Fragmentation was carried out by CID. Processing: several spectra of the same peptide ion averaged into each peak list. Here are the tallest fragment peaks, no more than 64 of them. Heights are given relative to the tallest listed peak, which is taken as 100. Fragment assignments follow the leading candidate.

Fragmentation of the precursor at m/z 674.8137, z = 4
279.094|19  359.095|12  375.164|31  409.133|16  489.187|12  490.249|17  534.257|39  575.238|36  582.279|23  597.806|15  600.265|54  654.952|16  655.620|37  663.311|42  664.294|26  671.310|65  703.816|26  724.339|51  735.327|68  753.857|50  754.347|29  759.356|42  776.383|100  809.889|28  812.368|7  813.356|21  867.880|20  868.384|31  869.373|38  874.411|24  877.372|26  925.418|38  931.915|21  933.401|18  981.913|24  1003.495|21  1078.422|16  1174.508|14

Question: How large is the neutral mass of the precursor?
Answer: Subtract 1.00728 from the m/z and multiply the result by 4: 2695.226 Da.

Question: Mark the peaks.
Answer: y4 at 534.257, y5 +E at 663.311, y6 +L at 776.383, y8 +NI at 1003.495, y9++ +C(cam) at 582.279, y11++ +EN at 703.816, y13++ +LV at 809.889, y14++ +E at 874.411, y15++ +D at 931.915, b3 +NLM(ox) at 375.164, b5 +PQ at 600.265, b6 +A at 671.310, b9 +YDE at 1078.422, y6-NH3 at 759.356, b10-NH3 at 1174.508, internal-YD at 279.094, internal-PQAYD at 575.238

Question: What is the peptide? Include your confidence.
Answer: NLM(ox)PQAYDELVENC(cam)NILESHYK
How sure: 0.99
Other contenders: -

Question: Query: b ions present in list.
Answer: b3, b5, b6 and b9.

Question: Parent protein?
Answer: Pyruvate, phosphate dikinase 1, chloroplastic (PPDK1, P11155), residues 370 to 391.

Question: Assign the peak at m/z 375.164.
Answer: The peak at m/z 375.164 is the ion b3, which here means the first 3 residues (NLM), charge 1+.